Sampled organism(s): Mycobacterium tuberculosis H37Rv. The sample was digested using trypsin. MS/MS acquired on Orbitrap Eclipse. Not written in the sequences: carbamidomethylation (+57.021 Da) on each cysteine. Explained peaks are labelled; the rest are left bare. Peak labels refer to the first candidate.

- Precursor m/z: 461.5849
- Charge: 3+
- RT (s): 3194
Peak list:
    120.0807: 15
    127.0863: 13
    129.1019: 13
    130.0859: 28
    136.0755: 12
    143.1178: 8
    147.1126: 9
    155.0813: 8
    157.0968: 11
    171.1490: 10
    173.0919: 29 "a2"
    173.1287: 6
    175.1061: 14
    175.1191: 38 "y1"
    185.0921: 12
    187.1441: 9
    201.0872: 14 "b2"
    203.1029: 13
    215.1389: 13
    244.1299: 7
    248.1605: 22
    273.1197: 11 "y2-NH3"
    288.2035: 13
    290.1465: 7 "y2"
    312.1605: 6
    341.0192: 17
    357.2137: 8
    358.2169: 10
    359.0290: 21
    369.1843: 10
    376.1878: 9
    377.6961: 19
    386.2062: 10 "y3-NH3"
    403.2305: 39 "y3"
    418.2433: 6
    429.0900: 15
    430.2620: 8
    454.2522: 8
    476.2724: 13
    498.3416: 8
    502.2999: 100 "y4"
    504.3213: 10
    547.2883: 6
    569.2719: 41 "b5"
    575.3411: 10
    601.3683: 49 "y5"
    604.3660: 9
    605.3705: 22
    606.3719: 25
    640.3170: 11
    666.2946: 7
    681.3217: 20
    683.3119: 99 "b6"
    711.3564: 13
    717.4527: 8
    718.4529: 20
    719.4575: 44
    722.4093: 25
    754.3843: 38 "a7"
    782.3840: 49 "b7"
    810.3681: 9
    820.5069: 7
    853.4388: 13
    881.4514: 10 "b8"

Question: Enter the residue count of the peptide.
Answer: 12 residues.

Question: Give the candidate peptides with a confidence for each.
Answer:
* AERPDNVVVLDR 99%

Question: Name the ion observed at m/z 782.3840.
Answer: The ion at m/z 782.3840 is b7, corresponding to the first 7 residues (AERPDNV), charge 1+.